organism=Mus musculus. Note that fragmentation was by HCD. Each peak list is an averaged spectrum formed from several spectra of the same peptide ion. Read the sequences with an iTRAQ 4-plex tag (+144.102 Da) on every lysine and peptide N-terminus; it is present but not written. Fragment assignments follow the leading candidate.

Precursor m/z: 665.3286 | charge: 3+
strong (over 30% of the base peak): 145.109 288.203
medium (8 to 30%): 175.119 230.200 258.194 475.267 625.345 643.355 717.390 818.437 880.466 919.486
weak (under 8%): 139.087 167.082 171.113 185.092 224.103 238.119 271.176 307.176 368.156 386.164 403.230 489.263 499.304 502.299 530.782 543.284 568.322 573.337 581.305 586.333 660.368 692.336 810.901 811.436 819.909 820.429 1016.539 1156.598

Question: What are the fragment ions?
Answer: 145.109 = tag ion, 167.082 = int(PS-18), 171.113 = int(AV), 175.119 = y1, 185.092 = int(PS), 230.200 = a1, 258.194 = b1, 271.176 = y2-17, 288.203 = y2, 386.164 = int(PSGSG), 403.230 = y3, 499.304 = b4, 502.299 = y4, 543.284 = y11-98^2, 568.322 = b5-18, 573.337 = y5, 586.333 = b5, 625.345 = b6-18, 643.355 = b6, 660.368 = y6, 717.390 = y7, 818.437 = y8, 819.909 = y18-98^2, 880.466 = b9-98, 919.486 = y9, 1016.539 = y10, 1156.598 = y12-98

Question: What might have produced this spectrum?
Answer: LPSGSGPAS(ph)PTTGSAVDIR
Probability correct: 0.99